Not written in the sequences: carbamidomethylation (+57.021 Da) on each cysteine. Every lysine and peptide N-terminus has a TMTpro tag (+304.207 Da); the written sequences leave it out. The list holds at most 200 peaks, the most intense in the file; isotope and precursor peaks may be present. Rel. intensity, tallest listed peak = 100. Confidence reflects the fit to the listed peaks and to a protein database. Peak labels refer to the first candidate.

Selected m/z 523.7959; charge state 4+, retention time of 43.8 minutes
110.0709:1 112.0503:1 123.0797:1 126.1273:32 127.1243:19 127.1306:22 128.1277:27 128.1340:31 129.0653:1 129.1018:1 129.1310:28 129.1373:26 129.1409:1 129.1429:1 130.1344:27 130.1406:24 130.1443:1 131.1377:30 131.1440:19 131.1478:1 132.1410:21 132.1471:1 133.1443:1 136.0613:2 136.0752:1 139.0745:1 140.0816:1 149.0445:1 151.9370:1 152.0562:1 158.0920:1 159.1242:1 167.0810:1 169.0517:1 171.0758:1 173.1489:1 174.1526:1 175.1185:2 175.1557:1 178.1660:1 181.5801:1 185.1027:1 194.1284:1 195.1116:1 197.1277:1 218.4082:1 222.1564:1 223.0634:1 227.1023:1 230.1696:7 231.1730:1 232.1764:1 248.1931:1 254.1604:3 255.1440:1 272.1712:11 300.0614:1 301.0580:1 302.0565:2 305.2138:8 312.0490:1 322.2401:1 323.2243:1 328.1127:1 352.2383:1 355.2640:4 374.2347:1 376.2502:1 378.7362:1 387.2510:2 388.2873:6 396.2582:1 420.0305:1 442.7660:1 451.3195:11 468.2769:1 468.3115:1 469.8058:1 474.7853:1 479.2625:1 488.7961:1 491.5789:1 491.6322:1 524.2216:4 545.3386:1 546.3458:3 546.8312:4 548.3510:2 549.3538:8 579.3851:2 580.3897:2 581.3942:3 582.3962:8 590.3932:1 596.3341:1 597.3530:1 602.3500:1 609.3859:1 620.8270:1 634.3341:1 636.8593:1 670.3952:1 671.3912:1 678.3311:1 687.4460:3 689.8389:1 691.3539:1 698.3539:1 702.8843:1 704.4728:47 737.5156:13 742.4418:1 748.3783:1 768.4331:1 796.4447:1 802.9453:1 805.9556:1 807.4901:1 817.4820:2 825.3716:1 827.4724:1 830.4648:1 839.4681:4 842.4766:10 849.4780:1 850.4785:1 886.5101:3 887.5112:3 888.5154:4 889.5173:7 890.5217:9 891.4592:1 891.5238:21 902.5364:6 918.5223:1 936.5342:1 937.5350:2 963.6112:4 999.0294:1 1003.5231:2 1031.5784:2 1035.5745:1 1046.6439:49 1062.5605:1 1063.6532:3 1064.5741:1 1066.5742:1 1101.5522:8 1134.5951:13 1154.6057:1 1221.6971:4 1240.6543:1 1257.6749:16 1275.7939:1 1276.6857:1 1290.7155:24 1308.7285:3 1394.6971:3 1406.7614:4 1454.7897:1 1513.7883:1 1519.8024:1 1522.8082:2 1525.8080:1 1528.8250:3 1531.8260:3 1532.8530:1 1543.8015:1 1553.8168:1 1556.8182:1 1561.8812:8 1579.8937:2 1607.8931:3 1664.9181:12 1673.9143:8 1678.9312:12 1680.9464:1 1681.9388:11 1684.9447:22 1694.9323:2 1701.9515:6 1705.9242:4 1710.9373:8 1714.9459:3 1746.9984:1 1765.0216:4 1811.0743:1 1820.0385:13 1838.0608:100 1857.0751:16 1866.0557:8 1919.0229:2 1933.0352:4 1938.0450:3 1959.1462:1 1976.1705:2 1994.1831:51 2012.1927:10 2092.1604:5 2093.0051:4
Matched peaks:
| m/z | ion |
|---|---|
| 451.3195 | y1 +K |
| 704.4728 | y3 +PR |
| 678.3311 | y8++ |
| 737.5156 | b1 +K |
| 963.6112 | b3 +PE |
| 546.8312 | b4++ +E |
| 1221.6971 | b5 +E |
| 590.3932 | y2-NH3 |
| 687.4460 | y3-NH3 |
| 387.2510 | y4-H3PO4++ |
| 902.5364 | y5-H3PO4 |
| 1031.5784 | y6-H3PO4 |
| 1257.6749 | y8-H3PO4 |
| 602.3500 | b5-H2O++ |
| 1290.7155 | b6-H3PO4 |
| 2092.1604 | parent |
| 305.2138 | cleaved tag |
| 126.1273 | reporter |
| 127.1243 | reporter |
| 127.1306 | reporter |
| 128.1277 | reporter |
| 128.1340 | reporter |
| 129.1310 | reporter |
| 129.1373 | reporter |
| 129.1409 | reporter |
| 129.1429 | reporter |
| 130.1344 | reporter |
| 130.1406 | reporter |
| 130.1443 | reporter |
| 131.1377 | reporter |
| 131.1440 | reporter |
| 131.1478 | reporter |
| 132.1410 | reporter |
| 132.1471 | reporter |
| 133.1443 | reporter |
Call: KPEEES(ph)PRK (prob. 99%)
Mods: phosphorylation on S6
Error: -0.1 ppm
Bond coverage: 6 of 8
Order not fixed by the main ion series: P2-E3, P7-R8

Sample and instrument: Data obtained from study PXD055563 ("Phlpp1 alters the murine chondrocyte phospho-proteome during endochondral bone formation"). Origin (species): Mus musculus. Conditions of this sample: material: chondrocytes; extract: phosphopeptide enriched (Fe-NTA); fraction: 12. Proteolytic enzyme: trypsin. The instrument used was Orbitrap Fusion Lumos.